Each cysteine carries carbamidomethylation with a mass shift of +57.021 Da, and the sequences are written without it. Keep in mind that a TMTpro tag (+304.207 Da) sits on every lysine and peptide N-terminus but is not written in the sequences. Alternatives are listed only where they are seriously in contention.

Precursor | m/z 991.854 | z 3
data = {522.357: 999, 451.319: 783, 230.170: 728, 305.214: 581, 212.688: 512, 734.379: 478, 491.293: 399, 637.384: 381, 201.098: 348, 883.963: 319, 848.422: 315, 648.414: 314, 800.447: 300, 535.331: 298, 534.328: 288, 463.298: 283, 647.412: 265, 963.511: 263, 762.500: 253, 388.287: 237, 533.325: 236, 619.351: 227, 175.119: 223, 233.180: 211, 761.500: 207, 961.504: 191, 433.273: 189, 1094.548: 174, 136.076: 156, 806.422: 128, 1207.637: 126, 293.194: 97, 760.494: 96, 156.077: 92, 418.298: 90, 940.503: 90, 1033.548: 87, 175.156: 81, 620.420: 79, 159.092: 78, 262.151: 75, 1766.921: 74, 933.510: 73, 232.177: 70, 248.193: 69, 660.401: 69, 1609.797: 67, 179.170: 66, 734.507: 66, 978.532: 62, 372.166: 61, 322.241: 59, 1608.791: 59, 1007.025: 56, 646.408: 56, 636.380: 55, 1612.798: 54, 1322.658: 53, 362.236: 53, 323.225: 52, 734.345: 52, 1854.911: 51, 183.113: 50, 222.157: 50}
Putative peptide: WQDNIKEEDIMYYDAK
Estimated probability: 0.99
Mods: only the fixed ones; Molecular formula: C116[13C]21H208N24[15N]6O40S; Monoisotopic mass: 2972.5411 Da; Explained intensity: 52%; Cleavages seen: 13 of 15; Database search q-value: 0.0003; Protein match: Voltage-dependent calcium channel subunit alpha-2/delta-2 (Cacna2d2, Q8CFG6); Location: 153-168; Neutral mass: 2972.540 Da
Marked peaks: 136.076 is imm Y, 159.092 is imm W, 305.214 is intact tag, 451.319 is y1, 463.298 is a1, 491.293 is b1, 522.357 is y2, 619.351 is b2, 637.384 is y3, 734.379 is b3, 800.447 is y4, 806.422 is internal KEED, 848.422 is b4, 883.963 is b9 2+, 933.510 is a5, 940.503 is b10 2+, 961.504 is b5, 963.511 is y5, 1007.025 is y11 2+, 1094.548 is y6, 1207.637 is y7, 1322.658 is y8, 1766.921 is b9

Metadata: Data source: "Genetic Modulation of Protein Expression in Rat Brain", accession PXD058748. Sample origin: Rattus norvegicus. Sample details: material: whole brain. Digestion protease: trypsin. Note that the data were acquired on Orbitrap Fusion with HCD fragmentation.